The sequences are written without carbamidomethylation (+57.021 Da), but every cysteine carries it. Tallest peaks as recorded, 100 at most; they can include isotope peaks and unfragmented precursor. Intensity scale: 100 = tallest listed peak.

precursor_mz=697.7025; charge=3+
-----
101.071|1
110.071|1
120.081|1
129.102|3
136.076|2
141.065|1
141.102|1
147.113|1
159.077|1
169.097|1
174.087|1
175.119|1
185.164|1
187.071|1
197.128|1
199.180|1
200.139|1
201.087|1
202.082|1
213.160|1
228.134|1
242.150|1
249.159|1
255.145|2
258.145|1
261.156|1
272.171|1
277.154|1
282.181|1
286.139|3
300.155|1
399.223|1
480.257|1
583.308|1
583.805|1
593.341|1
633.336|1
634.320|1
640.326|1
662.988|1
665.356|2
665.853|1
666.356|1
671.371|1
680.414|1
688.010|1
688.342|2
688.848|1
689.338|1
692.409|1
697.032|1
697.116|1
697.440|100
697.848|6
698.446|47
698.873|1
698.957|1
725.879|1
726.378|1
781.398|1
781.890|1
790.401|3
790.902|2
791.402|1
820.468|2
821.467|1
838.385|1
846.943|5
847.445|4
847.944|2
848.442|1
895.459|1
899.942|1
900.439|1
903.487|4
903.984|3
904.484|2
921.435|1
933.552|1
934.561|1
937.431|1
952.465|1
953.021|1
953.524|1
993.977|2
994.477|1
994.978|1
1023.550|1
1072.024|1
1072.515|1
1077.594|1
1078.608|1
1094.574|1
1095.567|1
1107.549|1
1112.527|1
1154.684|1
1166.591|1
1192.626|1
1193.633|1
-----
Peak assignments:
846.943  y14++
847.445  y14++ isotope
903.487  y15++
286.139  b3
903.984  y15++ isotope
790.401  y13++
129.102  y1-H2O
790.902  y13++ isotope
847.944  y14++ 2nd isotope
904.484  y15++ 2nd isotope
136.076  Imm-Y
261.156  y2
187.071  b2
147.113  y1
895.459  y7
791.402  y13++ 2nd isotope
399.223  b4
725.879  y12++
1094.574  y9
953.524  y16++ isotope
781.890  y13-NH3++
726.378  y12++ isotope
159.077  a2
781.398  y13-H2O++
101.071  Imm-Q
258.145  a3
848.442  y14++ 3rd isotope
953.021  y16++
1023.550  y8
Candidate: ADVLIEDQLAKYDDKINK
Conf.: firm
Monoisotopic mass: 2090.0895 Da
Mass error: -1.9 ppm
Order not fixed by the main ion series: A1-D2, D7-L9, Y12-I16

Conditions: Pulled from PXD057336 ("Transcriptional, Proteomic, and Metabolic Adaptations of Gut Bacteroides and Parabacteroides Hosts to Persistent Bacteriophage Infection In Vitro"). The protein sample was treated with trypsin for digestion. Mass spectrometer Orbitrap Exploris 480, fragmentation HCD.